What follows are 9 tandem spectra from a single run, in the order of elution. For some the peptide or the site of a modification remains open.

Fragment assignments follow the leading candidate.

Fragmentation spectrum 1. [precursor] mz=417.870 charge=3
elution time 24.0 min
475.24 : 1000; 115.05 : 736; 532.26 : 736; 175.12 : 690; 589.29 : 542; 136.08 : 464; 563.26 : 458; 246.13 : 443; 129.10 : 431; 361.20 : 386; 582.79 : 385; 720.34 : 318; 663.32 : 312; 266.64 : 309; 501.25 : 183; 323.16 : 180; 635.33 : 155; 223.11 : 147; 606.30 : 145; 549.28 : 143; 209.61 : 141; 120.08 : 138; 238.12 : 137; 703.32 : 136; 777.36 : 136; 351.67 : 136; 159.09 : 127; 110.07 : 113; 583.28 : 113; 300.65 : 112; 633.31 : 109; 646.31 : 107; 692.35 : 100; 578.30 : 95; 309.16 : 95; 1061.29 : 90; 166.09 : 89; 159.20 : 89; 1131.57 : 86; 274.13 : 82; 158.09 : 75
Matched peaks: no ion series assigned
Likeliest peptide: no peptide assigned

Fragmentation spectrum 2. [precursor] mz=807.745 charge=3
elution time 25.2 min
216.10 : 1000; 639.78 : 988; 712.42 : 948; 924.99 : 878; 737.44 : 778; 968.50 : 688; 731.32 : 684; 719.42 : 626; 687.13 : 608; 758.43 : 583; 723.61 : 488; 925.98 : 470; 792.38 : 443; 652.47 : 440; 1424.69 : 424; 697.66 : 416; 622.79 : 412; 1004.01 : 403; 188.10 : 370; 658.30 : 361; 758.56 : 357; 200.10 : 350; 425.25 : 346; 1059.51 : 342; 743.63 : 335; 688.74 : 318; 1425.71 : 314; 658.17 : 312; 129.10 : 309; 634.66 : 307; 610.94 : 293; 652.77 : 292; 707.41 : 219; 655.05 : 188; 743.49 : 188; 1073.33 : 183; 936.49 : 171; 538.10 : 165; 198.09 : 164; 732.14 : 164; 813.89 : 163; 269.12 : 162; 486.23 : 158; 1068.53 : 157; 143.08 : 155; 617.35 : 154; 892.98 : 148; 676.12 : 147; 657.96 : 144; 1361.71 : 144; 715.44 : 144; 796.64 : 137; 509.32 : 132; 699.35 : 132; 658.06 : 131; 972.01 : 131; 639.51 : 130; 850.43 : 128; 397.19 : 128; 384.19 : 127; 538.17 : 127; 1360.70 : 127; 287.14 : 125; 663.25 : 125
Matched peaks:
129.10	y1-H2O
188.10	a2
198.09	b2-H2O
200.10	int(AGA)
216.10	b2
269.12	b3-H2O
287.14	b3
384.19	y6-H2O²⁺
397.19	b4-H2O
425.25	int(PAGAK)
486.23	b5
509.32	y4
892.98	y18-CH4SO²⁺
924.99	y18²⁺
968.50	y19²⁺
1004.01	y20²⁺
1068.53	y9-H2O
1424.69	y13
Likeliest peptide: NTAQASPAGAKPGIADSVM(+15.99)EPHKK (probable, 90%)
Modified residues: oxidation on M19 | Molecular formula: C102H169N31O35S | Organism: Homo sapiens | Residues whose order the peaks leave open: N1-T2, P7-K11, P12-E20, P21-K24

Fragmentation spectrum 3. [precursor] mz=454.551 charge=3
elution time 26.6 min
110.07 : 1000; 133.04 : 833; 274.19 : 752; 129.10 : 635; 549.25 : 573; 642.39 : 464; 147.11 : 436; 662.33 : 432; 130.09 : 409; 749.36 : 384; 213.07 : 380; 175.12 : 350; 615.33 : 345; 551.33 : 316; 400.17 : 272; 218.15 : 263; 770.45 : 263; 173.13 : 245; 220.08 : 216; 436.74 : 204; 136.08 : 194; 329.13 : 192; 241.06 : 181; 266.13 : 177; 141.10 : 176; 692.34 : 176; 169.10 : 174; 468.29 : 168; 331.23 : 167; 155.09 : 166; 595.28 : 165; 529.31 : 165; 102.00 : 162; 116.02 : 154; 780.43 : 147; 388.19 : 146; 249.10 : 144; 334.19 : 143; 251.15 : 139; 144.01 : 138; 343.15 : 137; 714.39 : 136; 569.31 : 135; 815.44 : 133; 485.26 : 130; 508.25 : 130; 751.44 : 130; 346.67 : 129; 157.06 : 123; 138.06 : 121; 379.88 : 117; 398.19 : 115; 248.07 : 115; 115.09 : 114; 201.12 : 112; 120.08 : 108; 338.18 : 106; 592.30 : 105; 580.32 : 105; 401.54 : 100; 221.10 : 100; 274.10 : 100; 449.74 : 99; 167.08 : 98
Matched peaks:
110.07	immonium H
129.10	y1-H2O
130.09	y1-NH3
133.04	a1
147.11	y1
201.12	y2-NH3
218.15	y2
329.13	b3
331.23	y3
398.19	int(M(+15.99)HL)
400.17	b4
468.29	y4
551.33	y5-CH4SO
592.30	y11-H2O²⁺
615.33	y5
714.39	y6
751.44	y7-CH4SO
815.44	y7
Likeliest peptide: C(+57.02)PAAM(+15.99)TVM(+15.99)HLAK (confident, 99%)
Modified residues: carbamidomethylation on C1, oxidation on M5 and oxidation on M8 | Molecular formula: C56H96N16O17S3 | Organism: Homo sapiens | Residues whose order the peaks leave open: C1-A3

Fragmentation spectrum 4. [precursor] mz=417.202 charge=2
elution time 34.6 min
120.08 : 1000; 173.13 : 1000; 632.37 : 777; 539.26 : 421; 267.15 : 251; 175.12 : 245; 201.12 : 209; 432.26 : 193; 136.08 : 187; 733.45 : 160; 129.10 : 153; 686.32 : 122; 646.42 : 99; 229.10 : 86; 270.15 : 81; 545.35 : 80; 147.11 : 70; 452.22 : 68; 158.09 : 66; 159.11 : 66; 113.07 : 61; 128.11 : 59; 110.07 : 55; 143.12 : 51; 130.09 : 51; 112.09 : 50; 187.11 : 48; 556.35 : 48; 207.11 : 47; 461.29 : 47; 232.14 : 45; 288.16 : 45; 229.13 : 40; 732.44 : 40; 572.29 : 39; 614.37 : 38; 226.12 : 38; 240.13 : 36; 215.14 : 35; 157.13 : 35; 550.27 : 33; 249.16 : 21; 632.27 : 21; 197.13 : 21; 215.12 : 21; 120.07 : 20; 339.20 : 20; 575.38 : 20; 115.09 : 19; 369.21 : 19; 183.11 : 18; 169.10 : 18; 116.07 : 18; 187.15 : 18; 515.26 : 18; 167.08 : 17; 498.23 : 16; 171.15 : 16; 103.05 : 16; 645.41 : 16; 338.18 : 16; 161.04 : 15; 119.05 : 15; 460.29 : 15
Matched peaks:
112.09	immonium R-NH3
120.08	immonium F
136.08	immonium Y
158.09	y1-NH3
175.12	y1
215.12	y2-NH3
232.14	y2
267.15	a2
452.22	y4
539.26	y5
686.32	y6
Likeliest peptide: FFSGYGR (probable, 85%)
Modified residues: none | Molecular formula: C40H52N10O10 | Organism: Homo sapiens | Residues whose order the peaks leave open: G4-Y5
Looks chimeric with: SISISVAR [z=2] - b2 201.12, b3 288.16, y4 432.26, y5 545.35, y6 632.37

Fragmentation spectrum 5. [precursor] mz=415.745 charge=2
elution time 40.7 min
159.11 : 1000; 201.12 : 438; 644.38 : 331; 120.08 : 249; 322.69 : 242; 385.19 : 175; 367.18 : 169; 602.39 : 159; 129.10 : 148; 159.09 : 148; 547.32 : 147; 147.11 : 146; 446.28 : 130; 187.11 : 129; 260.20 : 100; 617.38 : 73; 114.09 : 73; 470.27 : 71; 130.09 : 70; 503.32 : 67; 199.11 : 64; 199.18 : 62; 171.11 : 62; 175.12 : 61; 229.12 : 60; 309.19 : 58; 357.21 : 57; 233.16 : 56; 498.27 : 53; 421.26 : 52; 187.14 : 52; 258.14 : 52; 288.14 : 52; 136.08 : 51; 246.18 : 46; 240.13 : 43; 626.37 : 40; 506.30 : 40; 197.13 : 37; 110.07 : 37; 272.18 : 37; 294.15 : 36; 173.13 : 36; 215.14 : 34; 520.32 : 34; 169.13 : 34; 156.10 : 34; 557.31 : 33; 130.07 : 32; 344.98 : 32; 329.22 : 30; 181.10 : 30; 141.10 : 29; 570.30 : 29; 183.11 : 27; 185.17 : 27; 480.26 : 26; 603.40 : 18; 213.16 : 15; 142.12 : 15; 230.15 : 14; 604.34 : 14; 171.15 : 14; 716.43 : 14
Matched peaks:
129.10	y1-H2O
130.09	y1-NH3
147.11	y1
159.09	immonium W
159.11	a2
169.13	int(VP-CO)
171.11	int(PT-CO)
181.10	int(PT-H2O)
187.11	b2
197.13	int(VP)
199.11	int(PT)
260.20	y2
288.14	int(TW)
322.69	y5²⁺
367.18	int(PTW-H2O)
385.19	int(PTW)
446.28	y3
498.27	int(PTWL)
547.32	y4
626.37	y5-H2O
644.38	y5
Likeliest peptide: SVPTWLK (probable, 85%)
Modified residues: none | Molecular formula: C40H63N9O10 | Organism: Homo sapiens | Residues whose order the peaks leave open: S1-V2

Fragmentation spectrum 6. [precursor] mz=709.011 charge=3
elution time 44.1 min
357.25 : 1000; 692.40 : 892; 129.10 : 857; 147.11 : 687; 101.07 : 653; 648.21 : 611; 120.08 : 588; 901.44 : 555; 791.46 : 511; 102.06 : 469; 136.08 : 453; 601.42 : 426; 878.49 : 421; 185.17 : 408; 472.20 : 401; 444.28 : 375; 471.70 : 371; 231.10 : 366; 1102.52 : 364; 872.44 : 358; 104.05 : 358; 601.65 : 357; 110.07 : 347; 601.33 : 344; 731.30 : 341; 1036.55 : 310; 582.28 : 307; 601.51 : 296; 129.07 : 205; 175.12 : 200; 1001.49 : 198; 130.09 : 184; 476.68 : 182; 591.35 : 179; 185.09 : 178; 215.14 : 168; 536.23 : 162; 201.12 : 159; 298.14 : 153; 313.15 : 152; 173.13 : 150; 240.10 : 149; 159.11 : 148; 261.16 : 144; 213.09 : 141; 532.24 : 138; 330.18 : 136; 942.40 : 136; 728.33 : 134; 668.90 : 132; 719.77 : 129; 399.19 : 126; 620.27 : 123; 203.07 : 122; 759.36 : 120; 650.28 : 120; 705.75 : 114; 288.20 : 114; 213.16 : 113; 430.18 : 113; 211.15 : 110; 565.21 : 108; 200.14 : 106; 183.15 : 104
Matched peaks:
101.07	immonium Q
102.06	immonium E
104.05	immonium M
120.08	immonium F
129.10	y1-H2O
130.09	y1-NH3
147.11	y1
357.25	y3
444.28	y4
472.20	int(PSGTE)
591.35	y5
692.40	y6
731.30	b7
791.46	y7
878.49	y8
942.40	b9-H2O
1036.55	y10
Likeliest peptide: MPSGTEQQTEGTSVTFSPLK (probable, 90%)
Modified residues: none | Molecular formula: C90H145N23O34S | Organism: Homo sapiens | Residues whose order the peaks leave open: M1-Q7, Q8-E10, G11-T12, P18-L19

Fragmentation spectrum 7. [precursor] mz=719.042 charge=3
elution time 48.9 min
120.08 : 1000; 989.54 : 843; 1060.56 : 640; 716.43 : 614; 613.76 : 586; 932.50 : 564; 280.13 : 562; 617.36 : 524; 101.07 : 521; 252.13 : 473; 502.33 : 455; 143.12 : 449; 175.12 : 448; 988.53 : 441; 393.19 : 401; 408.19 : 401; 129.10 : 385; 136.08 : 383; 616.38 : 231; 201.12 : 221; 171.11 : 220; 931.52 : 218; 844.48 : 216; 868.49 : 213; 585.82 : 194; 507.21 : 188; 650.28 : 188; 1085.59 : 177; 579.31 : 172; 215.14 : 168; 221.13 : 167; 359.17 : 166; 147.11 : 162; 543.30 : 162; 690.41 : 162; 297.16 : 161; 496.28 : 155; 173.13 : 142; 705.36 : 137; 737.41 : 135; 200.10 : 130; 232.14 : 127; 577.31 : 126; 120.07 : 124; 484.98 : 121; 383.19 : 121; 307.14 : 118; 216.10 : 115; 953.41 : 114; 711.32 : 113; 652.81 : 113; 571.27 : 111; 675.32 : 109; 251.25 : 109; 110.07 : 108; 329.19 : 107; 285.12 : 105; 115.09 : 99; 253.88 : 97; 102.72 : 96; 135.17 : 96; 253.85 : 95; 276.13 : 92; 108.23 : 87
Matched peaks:
101.07	immonium Q
143.12	a2
171.11	b2
175.12	y1
383.19	b4-H2O
496.28	b5-H2O
502.33	y4
543.30	y10²⁺
617.36	y5
716.43	y6
844.48	y7
931.52	y8
988.53	y9
1085.59	y10
Likeliest peptide: AVETLQAGQDGPGSQVDTLLR (probable, 90%)
Modified residues: none | Molecular formula: C90H151N27O34 | Organism: Homo sapiens | Residues whose order the peaks leave open: A1-V2, E3-G11, T18-L20

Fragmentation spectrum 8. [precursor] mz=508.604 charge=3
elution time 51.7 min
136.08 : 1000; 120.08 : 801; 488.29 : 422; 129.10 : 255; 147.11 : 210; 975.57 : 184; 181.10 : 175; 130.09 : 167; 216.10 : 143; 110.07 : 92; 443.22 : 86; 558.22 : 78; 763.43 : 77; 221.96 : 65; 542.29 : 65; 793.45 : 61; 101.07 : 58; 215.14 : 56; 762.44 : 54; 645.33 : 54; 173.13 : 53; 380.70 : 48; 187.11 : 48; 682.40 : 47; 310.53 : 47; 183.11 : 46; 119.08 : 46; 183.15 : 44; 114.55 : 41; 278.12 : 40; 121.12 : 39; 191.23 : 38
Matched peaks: no ion series assigned
Likeliest peptide: unassigned

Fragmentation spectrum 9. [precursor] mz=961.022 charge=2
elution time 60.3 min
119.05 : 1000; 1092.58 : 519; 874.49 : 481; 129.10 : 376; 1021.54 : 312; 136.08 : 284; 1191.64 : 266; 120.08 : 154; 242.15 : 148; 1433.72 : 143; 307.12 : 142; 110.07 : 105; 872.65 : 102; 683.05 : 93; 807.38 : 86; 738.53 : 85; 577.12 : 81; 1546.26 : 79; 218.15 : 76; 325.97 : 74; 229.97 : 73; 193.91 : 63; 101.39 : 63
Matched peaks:
120.08	immonium F
136.08	immonium Y
242.15	b3
874.49	y7
1021.54	y8
1092.58	y9
1191.64	y10
Likeliest peptide: LGAVFNQVAFPLQYTPR (probable, 90%)
Modified residues: none | Molecular formula: C91H137N23O23 | Organism: Homo sapiens | Residues whose order the peaks leave open: L1-A3, V4-Q7, P11-R17

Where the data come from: Species sampled: Homo sapiens. Sample conditions: strain: K562; genotype: expressing GFP-RING1B; treatment: vehicle (DMSO); extract: GFP-Trap pull-down. The protease here was trypsin. How were the spectra acquired? On Q Exactive, using HCD.